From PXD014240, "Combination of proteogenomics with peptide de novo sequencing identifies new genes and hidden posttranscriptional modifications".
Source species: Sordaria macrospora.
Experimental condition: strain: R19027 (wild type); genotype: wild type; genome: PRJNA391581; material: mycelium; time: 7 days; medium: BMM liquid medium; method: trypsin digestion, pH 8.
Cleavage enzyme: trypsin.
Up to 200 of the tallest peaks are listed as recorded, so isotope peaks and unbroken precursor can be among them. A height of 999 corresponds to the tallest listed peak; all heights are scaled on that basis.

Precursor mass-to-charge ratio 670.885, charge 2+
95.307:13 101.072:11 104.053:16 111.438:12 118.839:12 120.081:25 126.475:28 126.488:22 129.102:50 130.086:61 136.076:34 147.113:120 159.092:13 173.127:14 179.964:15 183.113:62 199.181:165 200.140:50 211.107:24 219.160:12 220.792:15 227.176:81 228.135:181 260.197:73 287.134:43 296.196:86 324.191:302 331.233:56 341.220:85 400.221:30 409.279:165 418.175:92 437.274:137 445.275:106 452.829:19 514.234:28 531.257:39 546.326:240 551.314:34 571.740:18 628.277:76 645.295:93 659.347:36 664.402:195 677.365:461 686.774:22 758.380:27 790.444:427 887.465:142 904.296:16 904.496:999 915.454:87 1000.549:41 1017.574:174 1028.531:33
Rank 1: (-17.03)-QVLINLMTNAIK
Posterior probability: 99%
PTMs: cyclisation to pyroglutamate on the N-terminus | Calculated monoisotopic mass: 1339.7534 Da | Bonds covered: 10 of 11 | Protein match: Histidine kinase group protein (SMACR_00215, A0A8S9A4P1) | Location: 1161-1172 | Observed mass: 1339.755 Da | Order not shown by the fragments: Q1-V2
Assigned peaks:
m/z 904.50: y8
m/z 677.37: y6
m/z 790.44: y7
m/z 324.19: b3
m/z 546.33: y5
m/z 664.40: b6
m/z 228.14: int(IN)
m/z 1017.57: y9
m/z 199.18: int(LI-CO)
m/z 409.28: a4
m/z 887.47: y8-NH3
m/z 437.27: b4
m/z 147.11: y1
m/z 445.28: y4
m/z 418.18: int(MTNA)
m/z 296.20: a3
m/z 341.22: int(LIN)
m/z 227.18: int(LI)
m/z 260.20: y2
m/z 183.11: a2
m/z 130.09: y1-NH3
m/z 331.23: y3
m/z 129.10: y1-H2O
m/z 200.14: int(IN-CO)
m/z 287.13: int(TNA)
m/z 1000.55: y9-NH3
m/z 659.35: y6-H2O
m/z 551.31: b5
m/z 400.22: int(TNAI)
m/z 211.11: b2
m/z 104.05: immonium M
m/z 101.07: immonium Q